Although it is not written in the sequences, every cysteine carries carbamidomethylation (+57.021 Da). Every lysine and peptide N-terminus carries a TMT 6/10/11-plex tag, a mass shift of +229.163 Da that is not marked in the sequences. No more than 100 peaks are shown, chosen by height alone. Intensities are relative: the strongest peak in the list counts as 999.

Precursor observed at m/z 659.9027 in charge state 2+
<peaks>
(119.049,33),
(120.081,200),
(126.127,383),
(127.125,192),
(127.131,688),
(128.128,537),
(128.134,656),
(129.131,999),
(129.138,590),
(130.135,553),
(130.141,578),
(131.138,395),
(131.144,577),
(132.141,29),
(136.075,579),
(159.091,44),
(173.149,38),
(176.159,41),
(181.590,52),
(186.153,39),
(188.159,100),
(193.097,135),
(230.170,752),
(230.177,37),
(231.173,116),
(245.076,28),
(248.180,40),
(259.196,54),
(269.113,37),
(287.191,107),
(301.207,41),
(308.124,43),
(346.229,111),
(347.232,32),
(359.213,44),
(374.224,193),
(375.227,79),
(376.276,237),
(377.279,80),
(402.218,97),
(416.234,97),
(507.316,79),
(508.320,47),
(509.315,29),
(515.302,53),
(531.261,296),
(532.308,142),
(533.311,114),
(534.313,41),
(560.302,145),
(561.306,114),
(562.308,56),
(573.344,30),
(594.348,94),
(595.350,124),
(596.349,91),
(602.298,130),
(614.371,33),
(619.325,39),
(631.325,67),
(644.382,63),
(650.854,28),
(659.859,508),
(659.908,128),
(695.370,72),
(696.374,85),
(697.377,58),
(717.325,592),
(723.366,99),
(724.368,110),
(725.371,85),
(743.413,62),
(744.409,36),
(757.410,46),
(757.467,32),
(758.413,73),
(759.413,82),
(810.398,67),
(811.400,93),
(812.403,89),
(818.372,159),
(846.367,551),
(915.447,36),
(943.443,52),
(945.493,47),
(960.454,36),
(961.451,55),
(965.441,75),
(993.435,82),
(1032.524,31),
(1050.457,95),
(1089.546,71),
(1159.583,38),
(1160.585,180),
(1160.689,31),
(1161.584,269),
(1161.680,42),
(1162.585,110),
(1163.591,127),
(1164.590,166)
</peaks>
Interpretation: GDLVELSK (probable, 90%)
PTMs: only the fixed ones; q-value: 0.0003; Measured neutral mass: 1317.791 Da
Peak identities:
| m/z | ion |
|---|---|
| 376.28 | y1 |
| 287.19 | b1 |
| 402.22 | b2 |
| 515.30 | b3 |
| 614.37 | b4 |
| 743.41 | b5 |
| 259.20 | a1 |
| 374.22 | a2 |
| 230.17 | whole tag |
| 126.13 | reporter |
| 127.13 | reporter |
| 127.13 | reporter |
| 128.13 | reporter |
| 128.13 | reporter |
| 129.13 | reporter |
| 129.14 | reporter |
| 130.14 | reporter |
| 130.14 | reporter |
| 131.14 | reporter |
| 131.14 | reporter |
| 132.14 | reporter iso1 |
| 231.17 | whole tag iso1 |
| 375.23 | a2 iso1 |
| 377.28 | y1 iso1 |
Probably co-isolated: GSWYSMK, charge 2, m/z 658.86; its peaks: y2 507.32, b3 560.30, y3 594.35, b4 723.37, y4 757.41, b5 810.40

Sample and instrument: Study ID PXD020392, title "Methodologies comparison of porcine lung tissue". Sample origin: Sus scrofa domesticus. Experimental condition: material: lung tissue; tmt mix: control and hydrogen sulfide inhalation lung samples; fraction: fraction 4. Proteolysis was carried out with trypsin. Fragmentation by HCD; spectra measured on Orbitrap Fusion Lumos.